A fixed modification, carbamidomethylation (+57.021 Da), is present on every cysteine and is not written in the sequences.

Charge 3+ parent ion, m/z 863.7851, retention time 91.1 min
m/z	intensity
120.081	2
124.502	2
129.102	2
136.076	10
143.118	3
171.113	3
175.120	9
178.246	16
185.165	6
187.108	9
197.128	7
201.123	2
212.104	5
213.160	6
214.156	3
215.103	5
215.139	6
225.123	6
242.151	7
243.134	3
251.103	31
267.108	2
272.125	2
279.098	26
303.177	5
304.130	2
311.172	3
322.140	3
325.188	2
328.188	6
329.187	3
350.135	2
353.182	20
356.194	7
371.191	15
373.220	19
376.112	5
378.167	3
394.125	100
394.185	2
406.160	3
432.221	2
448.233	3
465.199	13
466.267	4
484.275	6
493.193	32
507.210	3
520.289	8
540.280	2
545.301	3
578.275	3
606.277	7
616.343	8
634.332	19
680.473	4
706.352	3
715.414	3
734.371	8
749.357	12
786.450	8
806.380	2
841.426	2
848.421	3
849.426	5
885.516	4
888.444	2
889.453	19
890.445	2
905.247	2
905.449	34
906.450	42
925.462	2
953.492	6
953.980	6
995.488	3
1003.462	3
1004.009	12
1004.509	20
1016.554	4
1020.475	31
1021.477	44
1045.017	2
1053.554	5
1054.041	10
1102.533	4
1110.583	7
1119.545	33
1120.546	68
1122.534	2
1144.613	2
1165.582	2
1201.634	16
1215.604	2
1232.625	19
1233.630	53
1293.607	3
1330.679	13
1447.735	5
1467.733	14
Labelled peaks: 175.120 [y1], 303.177 [y3], 432.221 [y4], 545.301 [y5], 616.343 [y6], 715.414 [y7], 786.450 [y8], 885.516 [y9], 1016.554 [y10], 1144.613 [y11], 1201.634 [y12], 1330.679 [y13], 1467.733 [y14], 734.371 [y14++], 889.453 [y17++], 953.492 [y19++], 1004.009 [y20++], 1053.554 [y21++], 243.134 [b2], 371.191 [b3], 484.275 [b4], 995.488 [y20-NH3++], 1045.017 [y21-NH3++], 1165.582 [y23-NH3++], 225.123 [b2-H2O], 353.182 [b3-H2O], 466.267 [b4-H2O], 215.139 [a2], 242.151 [internal-AVA], 311.172 [internal-PNV], 448.233 [internal-PNVH], 1004.509 [y20++ isotope]
Leading candidate: ELQLVTGAPNVHEGQMVAVALEGAR
Reliability: 0.99
PTMs: none; Chemical formula: C111H185N33O36S; Calculated monoisotopic mass: 2588.3381 Da; Error: -1.8 ppm
Looks chimeric with: DYDVIVDGVDNFPTR, 2+, precursor 862.91. Ions: 279.098 [b2], 373.220 [y3], 394.125 [b3], 493.193 [b4], 520.289 [y4], 606.277 [b5], 634.332 [y5], 749.357 [y6], 848.421 [y7], 905.449 [y8], 1020.475 [y9], 1119.545 [y10], 1232.625 [y11]

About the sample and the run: This one is from Moorella thermoacetica ATCC 39073. The protease here was trypsin. Instrument = Orbitrap Fusion Lumos; fragmentation = HCD.